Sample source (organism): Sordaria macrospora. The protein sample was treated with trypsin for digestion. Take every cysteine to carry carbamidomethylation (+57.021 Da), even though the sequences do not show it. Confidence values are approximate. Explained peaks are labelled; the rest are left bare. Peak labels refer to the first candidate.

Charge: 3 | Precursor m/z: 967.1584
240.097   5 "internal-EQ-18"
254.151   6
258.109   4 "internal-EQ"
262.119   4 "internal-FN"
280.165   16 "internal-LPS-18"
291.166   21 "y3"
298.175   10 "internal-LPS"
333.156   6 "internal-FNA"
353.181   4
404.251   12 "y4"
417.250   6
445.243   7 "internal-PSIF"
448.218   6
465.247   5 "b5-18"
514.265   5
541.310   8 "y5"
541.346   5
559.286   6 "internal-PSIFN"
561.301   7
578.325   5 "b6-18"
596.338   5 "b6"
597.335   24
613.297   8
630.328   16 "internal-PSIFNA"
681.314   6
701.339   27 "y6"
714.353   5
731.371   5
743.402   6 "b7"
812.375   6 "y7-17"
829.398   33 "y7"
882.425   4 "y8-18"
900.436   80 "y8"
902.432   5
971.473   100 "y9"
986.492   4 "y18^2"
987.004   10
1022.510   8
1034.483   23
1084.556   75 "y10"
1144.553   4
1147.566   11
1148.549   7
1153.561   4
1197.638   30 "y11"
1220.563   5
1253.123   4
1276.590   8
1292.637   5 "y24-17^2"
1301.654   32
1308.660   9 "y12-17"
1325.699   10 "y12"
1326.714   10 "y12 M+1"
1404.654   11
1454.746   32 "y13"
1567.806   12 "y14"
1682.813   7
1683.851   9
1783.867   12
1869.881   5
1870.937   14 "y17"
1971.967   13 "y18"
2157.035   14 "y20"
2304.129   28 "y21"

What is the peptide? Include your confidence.
ANLPSIFNATSTDIEQLLAAQCHIGSK
Confidence in the match: 0.99
Other candidates: nothing close

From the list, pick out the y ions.
y3, y4, y5, y6, y7, y8, y9, y10, y11, y12, y13, y14, y17, y18, y20 and y21.

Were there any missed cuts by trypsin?
No.

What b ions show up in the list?
b6 and b7.

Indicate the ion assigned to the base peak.
What appears at m/z 971.473 is y9, namely the last 9 residues (AAQCHIGSK), charge 1+.